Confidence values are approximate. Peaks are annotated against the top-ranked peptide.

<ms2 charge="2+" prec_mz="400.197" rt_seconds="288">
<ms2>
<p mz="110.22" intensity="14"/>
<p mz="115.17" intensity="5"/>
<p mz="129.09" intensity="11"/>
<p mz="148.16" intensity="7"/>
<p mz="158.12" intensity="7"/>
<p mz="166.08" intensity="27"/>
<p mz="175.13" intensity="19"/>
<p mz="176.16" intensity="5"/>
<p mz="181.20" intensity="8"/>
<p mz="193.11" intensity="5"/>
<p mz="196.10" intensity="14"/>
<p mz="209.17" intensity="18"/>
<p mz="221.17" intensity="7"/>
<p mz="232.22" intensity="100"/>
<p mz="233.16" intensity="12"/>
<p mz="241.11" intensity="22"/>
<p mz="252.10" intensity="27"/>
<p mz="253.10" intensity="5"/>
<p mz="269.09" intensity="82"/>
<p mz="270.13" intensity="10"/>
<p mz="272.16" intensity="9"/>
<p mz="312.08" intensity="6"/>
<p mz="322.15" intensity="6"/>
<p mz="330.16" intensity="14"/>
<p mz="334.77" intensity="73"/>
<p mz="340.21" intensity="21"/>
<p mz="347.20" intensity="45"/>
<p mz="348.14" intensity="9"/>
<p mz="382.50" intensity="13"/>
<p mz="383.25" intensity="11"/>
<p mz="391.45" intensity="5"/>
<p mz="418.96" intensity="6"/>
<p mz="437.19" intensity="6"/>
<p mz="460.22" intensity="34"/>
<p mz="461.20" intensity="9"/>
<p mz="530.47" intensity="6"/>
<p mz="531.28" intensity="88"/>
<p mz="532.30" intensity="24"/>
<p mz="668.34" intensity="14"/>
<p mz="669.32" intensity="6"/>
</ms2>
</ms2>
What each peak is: y1+ +R at 175.13 | y2+ +G at 232.22 | y3+ +N[Deamidated] at 347.20 | y4+ +I at 460.22 | y5+ +A at 531.28 | y6+ +H at 668.34 | y6++ at 334.77 | b2+ +MH at 269.09 | b3+ +A at 340.21 | y1-NH3+ at 158.12 | y3-NH3+ at 330.16 | b2-NH3+ at 252.10 | b3-H2O+ at 322.15 | a2+ at 241.11 | a3+ at 312.08 | H immonium at 110.22 | y4+ isotope at 461.20 | y5+ isotope at 532.30 | y6+ isotope at 669.32
Peptide call: MHAIN[Deamidated]GR
Confidence in the match: fairly confident, 90%
Competing matches: -
PTMs: deamidation on N5; Molecular formula: C32H54N12O10S; Calculated mass: 798.3807 Da; Intensity explained: 75%; Protein match: Ceruloplasmin (CP, P00450); Residues: 958-964; Observed mass: 798.379 Da; Order not shown by the fragments: none

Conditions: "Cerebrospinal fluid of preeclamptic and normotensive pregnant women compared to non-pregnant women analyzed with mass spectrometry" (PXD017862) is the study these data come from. The specimen is from Homo sapiens. The study asks whether pregnancy-related proteins in cerebrospinal fluid are associated with preeclampsia. CSF collected at spinal anesthesia from preeclamptic women, normotensive pregnant women and non-pregnant women was compared by label-free proteomics. Sample details: material: cerebrospinal fluid; clinical group: non-pregnant. Proteins were digested with trypsin. The instrument in this experiment was Orbitrap Fusion Lumos; ions were fragmented by HCD. Low-resolution MS/MS; allow 0.5 m/z on fragment masses.